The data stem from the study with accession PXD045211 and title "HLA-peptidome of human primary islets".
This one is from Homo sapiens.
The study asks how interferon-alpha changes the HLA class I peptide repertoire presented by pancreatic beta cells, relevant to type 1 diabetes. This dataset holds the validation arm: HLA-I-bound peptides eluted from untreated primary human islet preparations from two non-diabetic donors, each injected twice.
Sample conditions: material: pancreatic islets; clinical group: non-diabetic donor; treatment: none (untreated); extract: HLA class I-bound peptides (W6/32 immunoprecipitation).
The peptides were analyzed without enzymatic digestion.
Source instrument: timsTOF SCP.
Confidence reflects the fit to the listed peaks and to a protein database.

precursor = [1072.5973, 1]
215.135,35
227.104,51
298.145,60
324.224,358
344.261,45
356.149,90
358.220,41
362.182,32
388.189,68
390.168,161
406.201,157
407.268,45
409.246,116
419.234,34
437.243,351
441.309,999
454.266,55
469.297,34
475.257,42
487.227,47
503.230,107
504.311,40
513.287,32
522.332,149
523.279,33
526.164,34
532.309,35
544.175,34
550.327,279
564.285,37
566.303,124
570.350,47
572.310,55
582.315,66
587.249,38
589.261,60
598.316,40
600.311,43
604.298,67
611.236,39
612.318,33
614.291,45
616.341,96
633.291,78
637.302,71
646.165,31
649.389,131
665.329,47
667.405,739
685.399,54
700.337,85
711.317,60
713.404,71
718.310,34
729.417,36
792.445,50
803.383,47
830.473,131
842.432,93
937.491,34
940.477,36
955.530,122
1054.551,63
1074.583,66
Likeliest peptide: ELYPEPLLV (confidence 0.99)
Mods: none
Calculated mass: 1071.5852 Da
Precursor error: +4.5 ppm
Share of listed intensity explained: 59%
Bonds covered: 7 of 8
Species: Homo sapiens
Precursor neutral mass: 1071.590 Da
Order taken from the database: E1-L2
Labelled peaks:
215.14,a2
227.10,internal PE
324.22,internal PLL
344.26,y3
390.17,internal YPE
406.20,b3
437.24,internal PEPL
441.31,y4
487.23,internal YPEP
550.33,internal PEPLL
570.35,y5
614.29,b5-H2O
649.39,y6-H2O
667.41,y6
830.47,y7
842.43,b7
937.49,b8-H2O
955.53,b8